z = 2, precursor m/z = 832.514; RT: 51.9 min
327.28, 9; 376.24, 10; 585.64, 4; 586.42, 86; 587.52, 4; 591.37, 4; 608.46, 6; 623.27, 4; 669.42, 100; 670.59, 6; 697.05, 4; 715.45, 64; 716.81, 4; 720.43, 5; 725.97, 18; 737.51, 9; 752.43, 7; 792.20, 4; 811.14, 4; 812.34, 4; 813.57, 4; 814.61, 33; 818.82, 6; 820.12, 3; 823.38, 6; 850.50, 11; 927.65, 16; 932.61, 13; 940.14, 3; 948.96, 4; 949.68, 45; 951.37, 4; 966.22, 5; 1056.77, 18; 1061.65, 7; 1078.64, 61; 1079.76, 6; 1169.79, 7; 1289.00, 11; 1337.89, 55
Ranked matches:
* NVIPALELVEPIK(tmt) (prob. 99%)
Mods: a TMT 6/10/11-plex tag on K13
Calculated monoisotopic mass: 1663.0123 Da
Backbone bonds with an ion: 9 of 12
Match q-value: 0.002
Protein: Prosaposin (PSAP, P07602)
Protein positions: 291-303
Protein's organism: Homo sapiens
Peak assignments: {"y1": 376.24, "y3": 586.42, "y4": 715.45, "y5": 814.61, "y6": 927.65, "y7": 1056.77, "y8": 1169.79, "y8 2+": 585.64, "y10": 1337.89, "y10 2+": 669.42, "y11 2+": 725.97, "b3": 327.28, "b6": 608.46, "b7": 737.51, "b8": 850.50, "b9": 949.68, "b10": 1078.64, "b12": 1289.00, "b6-NH3": 591.37, "b7-NH3": 720.43, "b9-NH3": 932.61, "b10-NH3": 1061.65, "y3 iso1": 587.52, "b10 iso1": 1079.76}

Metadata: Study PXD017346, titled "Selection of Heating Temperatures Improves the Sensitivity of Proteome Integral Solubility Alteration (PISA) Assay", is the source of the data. Sample source (organism): Homo sapiens. The study evaluates how the choice of heating temperatures affects the sensitivity of the proteome integral solubility alteration (PISA) thermal shift assay. Human cell line lysate was treated with a ligand (here 10 mM NAD) or control, heated at selected temperatures (52 and 54 °C), and the soluble fractions were compared by TMT-based quantitative proteomics. The sample: material: cell line lysate. The digest was prepared with trypsin. Fragmentation: CID; instrument: Orbitrap Fusion. Fragments were measured at unit resolution, so match them within 0.5 m/z.